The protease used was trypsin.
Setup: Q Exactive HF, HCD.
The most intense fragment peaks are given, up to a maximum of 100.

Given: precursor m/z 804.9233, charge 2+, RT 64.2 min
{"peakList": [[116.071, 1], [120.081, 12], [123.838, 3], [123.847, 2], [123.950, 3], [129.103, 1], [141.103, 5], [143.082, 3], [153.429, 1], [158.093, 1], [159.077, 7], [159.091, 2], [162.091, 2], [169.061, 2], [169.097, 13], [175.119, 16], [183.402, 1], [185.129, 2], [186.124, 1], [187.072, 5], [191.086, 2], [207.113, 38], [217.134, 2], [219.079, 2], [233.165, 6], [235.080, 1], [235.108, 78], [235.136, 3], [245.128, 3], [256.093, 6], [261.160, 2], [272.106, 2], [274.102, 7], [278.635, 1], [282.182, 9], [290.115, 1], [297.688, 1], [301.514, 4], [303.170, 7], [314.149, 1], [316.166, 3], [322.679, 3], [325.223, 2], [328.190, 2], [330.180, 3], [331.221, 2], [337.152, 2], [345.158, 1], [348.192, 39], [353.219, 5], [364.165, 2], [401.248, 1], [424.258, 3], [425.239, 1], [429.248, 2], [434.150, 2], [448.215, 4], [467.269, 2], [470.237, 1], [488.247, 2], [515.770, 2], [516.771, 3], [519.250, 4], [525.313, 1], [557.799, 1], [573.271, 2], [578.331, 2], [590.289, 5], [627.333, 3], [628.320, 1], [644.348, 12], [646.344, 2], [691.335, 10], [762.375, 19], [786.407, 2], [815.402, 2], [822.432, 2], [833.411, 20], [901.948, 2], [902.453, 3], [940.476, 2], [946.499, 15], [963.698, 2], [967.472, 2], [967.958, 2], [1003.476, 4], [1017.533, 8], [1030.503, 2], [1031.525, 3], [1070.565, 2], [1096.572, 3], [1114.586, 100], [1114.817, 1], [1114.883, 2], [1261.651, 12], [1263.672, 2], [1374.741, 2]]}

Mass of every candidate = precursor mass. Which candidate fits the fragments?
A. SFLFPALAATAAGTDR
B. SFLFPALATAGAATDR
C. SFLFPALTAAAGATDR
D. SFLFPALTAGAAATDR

A
The matched b and y ions number 15 for A, 12 for B, 12 for C and 10 for D.

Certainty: 0.99
Peak identities:
m/z 120.081: imm(F)
m/z 141.103: int(PA-CO)
m/z 143.082: int(AA)
m/z 158.093: y1-NH3
m/z 159.077: int(GT)
m/z 169.097: int(PA)
m/z 175.119: y1
m/z 185.129: int(AL)
m/z 207.113: a2
m/z 217.134: int(FP-CO)
m/z 233.165: int(FL-CO)
m/z 235.108: b2
m/z 245.128: int(FP)
m/z 256.093: int(GTD-H2O)
m/z 261.160: int(FL)
m/z 274.102: int(GTD)
m/z 282.182: int(PAL)
m/z 316.166: int(FPA)
m/z 330.180: b3-H2O
m/z 348.192: b3
m/z 353.219: int(PALA)
m/z 424.258: int(PALAA)
m/z 429.248: int(LFPA)
m/z 448.215: y4
m/z 519.250: y5
m/z 557.799: y12 2+
m/z 590.289: y6
m/z 691.335: y7
m/z 762.375: y8
m/z 815.402: y9-H2O
m/z 833.411: y9
m/z 946.499: y10
m/z 1017.533: y11
m/z 1096.572: y12-H2O
m/z 1114.586: y12
m/z 1261.651: y13
m/z 1374.741: y14